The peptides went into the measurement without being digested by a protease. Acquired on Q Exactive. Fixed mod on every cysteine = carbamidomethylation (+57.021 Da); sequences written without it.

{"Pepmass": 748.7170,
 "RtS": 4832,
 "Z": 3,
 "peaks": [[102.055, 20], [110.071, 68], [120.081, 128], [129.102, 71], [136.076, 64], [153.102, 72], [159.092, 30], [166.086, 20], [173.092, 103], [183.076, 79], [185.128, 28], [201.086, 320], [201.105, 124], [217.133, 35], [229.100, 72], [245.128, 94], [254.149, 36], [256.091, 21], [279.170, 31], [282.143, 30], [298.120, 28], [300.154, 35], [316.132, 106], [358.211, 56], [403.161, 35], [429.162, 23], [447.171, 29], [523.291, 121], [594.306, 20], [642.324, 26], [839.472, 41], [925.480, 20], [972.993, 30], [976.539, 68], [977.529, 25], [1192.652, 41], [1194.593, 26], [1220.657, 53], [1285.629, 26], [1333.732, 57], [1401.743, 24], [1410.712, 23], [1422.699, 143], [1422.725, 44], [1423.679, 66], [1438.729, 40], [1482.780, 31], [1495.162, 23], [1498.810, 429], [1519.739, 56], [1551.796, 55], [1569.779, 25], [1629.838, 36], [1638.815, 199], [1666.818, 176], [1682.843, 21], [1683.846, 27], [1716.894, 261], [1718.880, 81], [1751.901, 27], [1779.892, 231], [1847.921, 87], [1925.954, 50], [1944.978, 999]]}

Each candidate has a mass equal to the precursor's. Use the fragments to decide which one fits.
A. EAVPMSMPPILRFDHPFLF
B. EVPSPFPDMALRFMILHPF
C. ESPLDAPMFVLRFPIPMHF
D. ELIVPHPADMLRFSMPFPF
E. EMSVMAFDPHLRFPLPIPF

EAVPMSMPPILRFDHPFLF (A).

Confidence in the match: 99%
Assigned peaks: 102.055 -> a_1 | 110.071 -> imm(H) | 120.081 -> imm(F) | 166.086 -> y_1 | 173.092 -> a_2 | 183.076 -> b_2-18 | 201.086 -> b_2 | 201.105 -> int. PM-28 | 217.133 -> int. PF-28 | 229.100 -> int. PM | 245.128 -> int. PF | 279.170 -> y_2 | 282.143 -> b_3-18 | 298.120 -> int. PMS-18 | 300.154 -> b_3 | 316.132 -> int. PMS | 358.211 -> int. PFL | 447.171 -> int. PMSM | 523.291 -> y_4 | 972.993 -> y_16^2 | 1401.743 -> y_11 | 1498.810 -> y_12 | 1629.838 -> y_13 | 1716.894 -> y_14 | 1847.921 -> y_15 | 1944.978 -> y_16